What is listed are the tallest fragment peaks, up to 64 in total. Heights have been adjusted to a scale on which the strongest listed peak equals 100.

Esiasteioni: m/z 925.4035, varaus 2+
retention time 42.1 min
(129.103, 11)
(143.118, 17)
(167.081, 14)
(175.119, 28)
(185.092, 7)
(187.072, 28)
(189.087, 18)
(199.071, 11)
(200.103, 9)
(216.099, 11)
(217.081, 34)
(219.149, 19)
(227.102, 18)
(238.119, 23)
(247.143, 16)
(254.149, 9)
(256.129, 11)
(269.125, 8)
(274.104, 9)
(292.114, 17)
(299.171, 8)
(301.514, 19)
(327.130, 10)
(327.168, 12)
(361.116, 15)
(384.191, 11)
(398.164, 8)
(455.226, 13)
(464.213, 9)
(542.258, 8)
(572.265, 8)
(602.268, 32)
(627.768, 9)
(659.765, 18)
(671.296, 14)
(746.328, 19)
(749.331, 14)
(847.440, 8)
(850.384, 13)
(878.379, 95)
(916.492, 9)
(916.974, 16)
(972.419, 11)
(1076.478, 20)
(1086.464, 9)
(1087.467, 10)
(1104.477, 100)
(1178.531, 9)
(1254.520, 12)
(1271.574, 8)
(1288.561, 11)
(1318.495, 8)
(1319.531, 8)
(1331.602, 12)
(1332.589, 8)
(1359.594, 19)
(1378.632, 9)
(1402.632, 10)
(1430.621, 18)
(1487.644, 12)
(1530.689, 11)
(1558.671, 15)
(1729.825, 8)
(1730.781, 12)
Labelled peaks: y3 = 292.11, y9 = 746.33, y11 = 972.42, b5 = 602.27, b6 = 749.33, b7 = 878.38, b9 = 1104.48, b11 = 1288.56, b12 = 1359.59, b13 = 1430.62, b14 = 1487.64, b15 = 1558.67, y2-H2O = 187.07, y3-H2O = 274.10, b9-H2O = 1086.46, b9-NH3 = 1087.47, b12-H2O 2+ = 671.30, a7 = 850.38, a9 = 1076.48, a12 = 1331.60, a13 = 1402.63, a15 = 1530.69, internal-PS-H2O = 167.08, internal-PS = 185.09, internal-SE-CO = 189.09, internal-SE-H2O = 199.07, internal-AAG = 200.10, internal-GAS = 216.10, internal-SE = 217.08, internal-EP = 227.10, internal-PSA-H2O = 238.12, internal-PSA = 256.13, internal-PSAA = 327.17, internal-PSAAGA = 455.23
Suggested sequence: RGSWDFEPEPSAAGASEG
Estimated probability: 99%
Mods: none; Molecular formula: C79H112N22O30; Theoretical neutral mass: 1848.7915 Da; Precursor mass error: +0.5 ppm; Explained intensity: 66%; Bond coverage: 9 of 17; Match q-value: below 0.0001; Neutral mass: 1848.792 Da

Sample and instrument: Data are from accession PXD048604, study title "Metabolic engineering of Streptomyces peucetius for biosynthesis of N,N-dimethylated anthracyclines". The material is from Streptomyces peucetius subsp. caesius. The sample was digested using trypsin. Mass spectrometer: Q Exactive HF. Fragmentation method: HCD.